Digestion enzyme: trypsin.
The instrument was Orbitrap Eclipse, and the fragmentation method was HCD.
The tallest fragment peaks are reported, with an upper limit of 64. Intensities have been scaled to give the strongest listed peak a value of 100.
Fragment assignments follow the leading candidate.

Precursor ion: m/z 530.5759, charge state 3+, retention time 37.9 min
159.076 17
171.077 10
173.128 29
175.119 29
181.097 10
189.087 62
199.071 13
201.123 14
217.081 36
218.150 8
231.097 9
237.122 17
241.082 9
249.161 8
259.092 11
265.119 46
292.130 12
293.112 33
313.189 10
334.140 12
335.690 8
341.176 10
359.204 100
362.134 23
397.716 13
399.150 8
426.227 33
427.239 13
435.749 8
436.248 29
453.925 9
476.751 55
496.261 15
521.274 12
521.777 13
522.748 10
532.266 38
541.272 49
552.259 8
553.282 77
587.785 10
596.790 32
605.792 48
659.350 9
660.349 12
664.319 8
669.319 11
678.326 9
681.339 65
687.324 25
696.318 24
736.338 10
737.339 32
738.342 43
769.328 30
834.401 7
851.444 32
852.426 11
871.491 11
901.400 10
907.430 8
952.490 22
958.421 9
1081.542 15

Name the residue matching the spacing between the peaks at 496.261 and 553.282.
Difference 57.021, in line with glycine (G) (residue mass 57.021).

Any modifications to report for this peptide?
No modification to report.

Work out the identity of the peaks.
internal TG (159.08); y1 (175.12); a2 (189.09); b2-H2O (199.07); b2 (217.08); internal ET (231.10); internal TY-CO (237.12); internal EE-H2O (241.08); internal EE (259.09); internal TY (265.12); internal YE (293.11); y6++ (341.18); y3 (359.20); b3-H2O (362.13); y7++ (397.72); y8++ (426.23); y9++ (476.75); y4 (496.26); y10-H2O++ (532.27); y10++ (541.27); y5 (553.28); y11-H2O++ (596.79); y11++ (605.79); y6-NH3 (664.32); y6 (681.34); y12++ (687.32); y8 (851.44); y9 (952.49); y10 (1081.54)

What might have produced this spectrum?
1. DTYEETGLQGHPSR: confident

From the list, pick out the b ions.
b2.

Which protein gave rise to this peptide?
Ribonuclease P 40 subunit (Rpp40, G3GZ25), residues 122 to 135.

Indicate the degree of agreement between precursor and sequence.
Using the theoretical m/z of 530.5779, one obtains an error of -3.7 ppm.